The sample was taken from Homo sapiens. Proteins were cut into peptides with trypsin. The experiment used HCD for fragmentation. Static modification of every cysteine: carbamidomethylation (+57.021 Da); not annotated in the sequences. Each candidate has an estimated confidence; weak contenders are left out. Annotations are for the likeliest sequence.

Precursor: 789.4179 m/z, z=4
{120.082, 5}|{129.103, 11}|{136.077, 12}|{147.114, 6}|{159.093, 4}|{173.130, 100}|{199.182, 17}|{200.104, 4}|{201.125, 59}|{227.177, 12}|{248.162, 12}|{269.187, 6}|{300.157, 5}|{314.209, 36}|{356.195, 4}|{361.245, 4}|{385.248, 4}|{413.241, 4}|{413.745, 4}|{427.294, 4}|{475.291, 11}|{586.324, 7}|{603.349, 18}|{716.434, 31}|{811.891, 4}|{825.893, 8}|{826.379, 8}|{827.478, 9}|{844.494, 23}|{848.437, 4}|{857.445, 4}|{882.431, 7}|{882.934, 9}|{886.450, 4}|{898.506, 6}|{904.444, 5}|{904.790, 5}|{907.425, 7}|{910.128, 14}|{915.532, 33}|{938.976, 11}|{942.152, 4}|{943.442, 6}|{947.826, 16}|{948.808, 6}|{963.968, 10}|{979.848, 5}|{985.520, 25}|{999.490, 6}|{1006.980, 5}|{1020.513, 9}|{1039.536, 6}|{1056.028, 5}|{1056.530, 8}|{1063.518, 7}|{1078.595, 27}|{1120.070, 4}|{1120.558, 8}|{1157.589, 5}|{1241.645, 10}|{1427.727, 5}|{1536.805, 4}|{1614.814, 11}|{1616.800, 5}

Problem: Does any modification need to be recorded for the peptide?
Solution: Modifications to report: none.

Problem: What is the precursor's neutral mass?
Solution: M = (m/z − 1.00728) × 4 = 3153.642 Da.

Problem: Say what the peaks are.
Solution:
* 129.10 = y1-H2O
* 136.08 = immonium Y
* 147.11 = y1
* 159.09 = immonium W
* 173.13 = a2
* 199.18 = internal LL-CO
* 200.10 = internal AQ
* 201.13 = b2
* 227.18 = internal LL
* 248.16 = y2
* 300.16 = internal LAD
* 314.21 = b3
* 356.20 = internal LQN
* 361.25 = y3
* 413.24 = internal LLAD
* 413.75 = y7-H2O^2+
* 427.29 = b4
* 475.29 = y4
* 586.32 = y5-NH3
* 603.35 = y5
* 716.43 = y6
* 844.49 = y7
* 886.45 = y21^3+
* 898.51 = y8-NH3
* 910.13 = y22^3+
* 915.53 = y8
* 947.83 = y23^3+
* 985.52 = y24^3+
* 1020.51 = y16-NH3^2+
* 1078.60 = y9
* 1120.56 = b18^2+
* 1157.59 = y18^2+
* 1427.73 = y11

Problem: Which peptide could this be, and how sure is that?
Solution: SLLLADLDKEEKEKDWYYAQLQNLTK
Confidence: near certain

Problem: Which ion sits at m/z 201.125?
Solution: Ion b2 is the peak at m/z 201.125: the first 2 residues (SL), charge 1+.

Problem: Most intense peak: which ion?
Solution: m/z 173.130 is labelled a2, which refers to the first 2 residues (SL), charge 1+, minus CO.

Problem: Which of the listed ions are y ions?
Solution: y1, y2, y3, y4, y5, y6, y7, y8, y9, y11, y18, y21, y22, y23 and y24.

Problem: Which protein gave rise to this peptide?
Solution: Adenomatous polyposis coli protein (APC, P25054), residues 142 to 167.